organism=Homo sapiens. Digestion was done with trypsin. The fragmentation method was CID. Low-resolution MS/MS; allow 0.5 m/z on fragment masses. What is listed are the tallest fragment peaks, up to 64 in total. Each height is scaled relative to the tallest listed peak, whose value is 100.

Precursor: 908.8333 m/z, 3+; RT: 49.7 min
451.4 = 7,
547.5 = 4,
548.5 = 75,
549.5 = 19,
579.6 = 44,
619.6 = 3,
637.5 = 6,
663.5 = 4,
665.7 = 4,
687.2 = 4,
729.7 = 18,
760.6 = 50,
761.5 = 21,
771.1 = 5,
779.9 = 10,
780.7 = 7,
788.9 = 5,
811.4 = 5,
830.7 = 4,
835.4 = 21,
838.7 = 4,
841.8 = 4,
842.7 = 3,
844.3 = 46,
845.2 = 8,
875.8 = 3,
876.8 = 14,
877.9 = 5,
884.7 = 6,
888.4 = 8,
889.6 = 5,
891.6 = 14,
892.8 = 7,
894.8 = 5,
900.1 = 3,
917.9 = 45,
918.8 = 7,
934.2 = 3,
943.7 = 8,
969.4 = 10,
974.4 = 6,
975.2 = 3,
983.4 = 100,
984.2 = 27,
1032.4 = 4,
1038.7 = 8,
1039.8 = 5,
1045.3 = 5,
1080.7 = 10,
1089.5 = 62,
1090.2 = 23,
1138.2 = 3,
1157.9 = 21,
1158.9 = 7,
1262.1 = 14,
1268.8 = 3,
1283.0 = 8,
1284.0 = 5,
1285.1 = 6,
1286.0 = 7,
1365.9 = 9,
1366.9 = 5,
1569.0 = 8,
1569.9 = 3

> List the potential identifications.
(tmtpro)-TK(tmtpro)SESTSGATQFMPDPK(tmtpro) (99%)

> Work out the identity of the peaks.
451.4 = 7 y1,
547.5 = 4 unknown,
548.5 = 75 y2,
549.5 = 19 y2+i,
579.6 = 44 unknown,
619.6 = 3 unknown,
637.5 = 6 unknown,
663.5 = 4 y3,
665.7 = 4 b7^2,
687.2 = 4 unknown,
729.7 = 18 b9^2,
760.6 = 50 y4,
761.5 = 21 y4+i,
771.1 = 5 unknown,
779.9 = 10 b10^2,
780.7 = 7 unknown,
788.9 = 5 unknown,
811.4 = 5 unknown,
830.7 = 4 unknown,
835.4 = 21 unknown,
838.7 = 4 b2,
841.8 = 4 unknown,
842.7 = 3 unknown,
844.3 = 46 b11^2,
845.2 = 8 unknown,
875.8 = 3 unknown,
876.8 = 14 unknown,
877.9 = 5 unknown,
884.7 = 6 unknown,
888.4 = 8 unknown,
889.6 = 5 unknown,
891.6 = 14 y5,
892.8 = 7 y5+i,
894.8 = 5 unknown,
900.1 = 3 unknown,
917.9 = 45 b12^2,
918.8 = 7 unknown,
934.2 = 3 unknown,
943.7 = 8 unknown,
969.4 = 10 unknown,
974.4 = 6 unknown,
975.2 = 3 unknown,
983.4 = 100 b13^2,
984.2 = 27 unknown,
1032.4 = 4 unknown,
1038.7 = 8 y6,
1039.8 = 5 y6+i,
1045.3 = 5 unknown,
1080.7 = 10 unknown,
1089.5 = 62 b15^2,
1090.2 = 23 unknown,
1138.2 = 3 unknown,
1157.9 = 21 unknown,
1158.9 = 7 unknown,
1262.1 = 14 unknown,
1268.8 = 3 unknown,
1283.0 = 8 unknown,
1284.0 = 5 unknown,
1285.1 = 6 unknown,
1286.0 = 7 unknown,
1365.9 = 9 unknown,
1366.9 = 5 unknown,
1569.0 = 8 unknown,
1569.9 = 3 unknown

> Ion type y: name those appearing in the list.
y1, y2, y3, y4, y5 and y6.

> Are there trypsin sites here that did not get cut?
Cleavage was missed after K2, for a total of 1.